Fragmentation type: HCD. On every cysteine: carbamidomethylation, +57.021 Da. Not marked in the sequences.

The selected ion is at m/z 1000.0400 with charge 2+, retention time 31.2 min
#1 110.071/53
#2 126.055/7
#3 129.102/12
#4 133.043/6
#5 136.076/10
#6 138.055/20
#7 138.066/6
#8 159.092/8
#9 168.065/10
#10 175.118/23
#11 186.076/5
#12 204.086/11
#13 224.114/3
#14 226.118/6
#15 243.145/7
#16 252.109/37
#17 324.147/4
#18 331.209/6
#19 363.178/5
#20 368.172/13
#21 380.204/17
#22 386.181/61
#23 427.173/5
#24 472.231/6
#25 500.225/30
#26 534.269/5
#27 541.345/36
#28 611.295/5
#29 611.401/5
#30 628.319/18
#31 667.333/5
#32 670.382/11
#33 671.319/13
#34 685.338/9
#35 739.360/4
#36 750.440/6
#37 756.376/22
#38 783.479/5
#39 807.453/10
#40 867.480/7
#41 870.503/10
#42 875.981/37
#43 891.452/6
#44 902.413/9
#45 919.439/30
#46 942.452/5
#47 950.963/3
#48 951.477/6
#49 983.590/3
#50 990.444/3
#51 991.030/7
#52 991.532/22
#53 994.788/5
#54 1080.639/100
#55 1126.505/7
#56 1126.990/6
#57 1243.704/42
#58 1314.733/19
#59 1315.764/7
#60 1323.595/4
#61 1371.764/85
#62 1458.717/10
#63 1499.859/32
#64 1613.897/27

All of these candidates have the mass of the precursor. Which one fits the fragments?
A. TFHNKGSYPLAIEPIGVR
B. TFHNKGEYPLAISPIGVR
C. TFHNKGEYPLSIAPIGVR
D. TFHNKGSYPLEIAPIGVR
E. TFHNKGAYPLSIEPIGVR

The answer is E, TFHNKGAYPLSIEPIGVR. Matched b and y fragment ions: 17 for A, 15 for B, 15 for C, 15 for D and 23 for E.

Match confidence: 99%
Assignments: Imm-H 110.071; Imm-Y 136.076; y1 175.118; int HN-CO 224.114; int NK 243.145; int HN 252.109; y3 331.209; b3-H2O 368.172; int HNK 380.204; b3 386.181; a4 472.231; b4 500.225; y5 541.345; b5-NH3 611.295; b5 628.319; b6-H2O 667.333; y6 670.382; b6 685.338; b7-NH3 739.360; y14²⁺ 750.440; b7 756.376; y7 783.479; y15²⁺ 807.453; y16-NH3²⁺ 867.480; y8 870.503; y16²⁺ 875.981; a8 891.452; b8-NH3 902.413; b8 919.439; y9 983.590; precursor-H2O²⁺ 991.030; precursor-NH3²⁺ 991.532; y10 1080.639; y11 1243.704; y12 1314.733; y13 1371.764; b13 1458.717; y14 1499.859; y15 1613.897